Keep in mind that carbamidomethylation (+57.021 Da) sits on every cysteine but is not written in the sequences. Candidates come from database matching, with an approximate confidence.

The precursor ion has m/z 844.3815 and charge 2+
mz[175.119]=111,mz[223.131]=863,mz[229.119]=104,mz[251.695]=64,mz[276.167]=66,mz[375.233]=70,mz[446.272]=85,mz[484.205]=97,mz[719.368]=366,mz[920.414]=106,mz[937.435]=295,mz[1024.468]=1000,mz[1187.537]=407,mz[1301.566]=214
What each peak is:
y_1: 175.119
y_2: 276.167
y_3: 375.233
y_4: 446.272
y_7: 719.368
y_8: 937.435
y_9: 1024.468
y_10: 1187.537
y_11: 1301.566
b_2: 229.119
y_8-NH3: 920.414
b_5-NH3: 484.205
Best hit: LDTGNYSW[Dioxidation]GSEAVTR (prob. 0.90)
Calculated monoisotopic mass: 1686.7485 Da
Precursor error: -0.1 ppm
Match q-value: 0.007
Residues whose order the peaks leave open: L1-D2, T3-G4, G9-E11

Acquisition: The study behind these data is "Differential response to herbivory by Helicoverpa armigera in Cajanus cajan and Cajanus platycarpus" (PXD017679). Source organism: Cajanus cajan. Recorded for this sample: material: leaf. The proteins underwent trypsin digestion. The mass spectrometer was Q Exactive HF.